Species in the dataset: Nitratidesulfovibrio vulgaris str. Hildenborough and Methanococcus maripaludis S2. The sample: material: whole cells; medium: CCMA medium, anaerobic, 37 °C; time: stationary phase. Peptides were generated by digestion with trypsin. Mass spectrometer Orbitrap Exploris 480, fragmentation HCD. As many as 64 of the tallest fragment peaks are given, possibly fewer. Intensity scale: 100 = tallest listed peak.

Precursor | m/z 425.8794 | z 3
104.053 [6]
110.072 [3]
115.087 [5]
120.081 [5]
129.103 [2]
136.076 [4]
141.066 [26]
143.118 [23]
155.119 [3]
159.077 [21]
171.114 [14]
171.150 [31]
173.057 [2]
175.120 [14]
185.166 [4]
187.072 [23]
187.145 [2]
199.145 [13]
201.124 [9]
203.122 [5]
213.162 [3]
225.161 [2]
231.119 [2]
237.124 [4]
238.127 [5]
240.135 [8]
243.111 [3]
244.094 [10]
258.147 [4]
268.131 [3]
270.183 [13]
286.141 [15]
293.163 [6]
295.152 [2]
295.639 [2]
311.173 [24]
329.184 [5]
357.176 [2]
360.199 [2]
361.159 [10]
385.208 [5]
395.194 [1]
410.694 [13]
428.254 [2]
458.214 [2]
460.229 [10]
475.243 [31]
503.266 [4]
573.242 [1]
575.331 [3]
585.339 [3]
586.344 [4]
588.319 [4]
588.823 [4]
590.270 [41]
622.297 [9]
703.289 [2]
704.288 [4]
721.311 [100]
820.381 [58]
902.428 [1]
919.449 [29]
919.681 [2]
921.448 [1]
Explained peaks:
| m/z | ion |
|---|---|
| 175.12 | y1 +R |
| 475.24 | y3 +YH |
| 238.13 | y3 2+ |
| 590.27 | y4 +D |
| 295.64 | y4 2+ |
| 721.31 | y5 +M |
| 361.16 | y5 2+ |
| 820.38 | y6 +V |
| 410.69 | y6 2+ |
| 919.45 | y7 +V |
| 460.23 | y7 2+ |
| 187.07 | b2 +AD |
| 244.09 | b3 +G |
| 357.18 | b4 +I |
| 295.15 | y2-NH3 |
| 458.21 | y3-NH3 |
| 573.24 | y4-NH3 |
| 704.29 | y5-NH3 |
| 902.43 | y7-NH3 |
| 159.08 | a2 |
| 329.18 | a4 |
| 143.12 | int(GI-CO) |
| 171.11 | int(GI) |
| 171.15 | int(VV-CO) |
| 173.06 | int(DG) |
| 185.17 | int(IV-CO) |
| 199.15 | int(VV) |
| 203.12 | int(VM-CO) |
| 213.16 | int(IV) |
| 231.12 | int(VM) |
| 270.18 | int(GIV) |
| 286.14 | int(DGI) |
| 385.21 | int(DGIV) |
| 104.05 | imm(M) |
| 110.07 | imm(H) |
| 136.08 | imm(Y) |
Rank 1: ADGIVVMDYHR
P(correct): 99%
Modified residues: none
Calculated monoisotopic mass: 1274.6078 Da
Matched intensity: 79%
Backbone bonds with an ion: 8 of 10
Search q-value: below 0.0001
Protein's organism: Nitratidesulfovibrio vulgaris
Measured neutral mass: 1274.616 Da
Residues whose order the peaks leave open: A1-D2, Y9-H10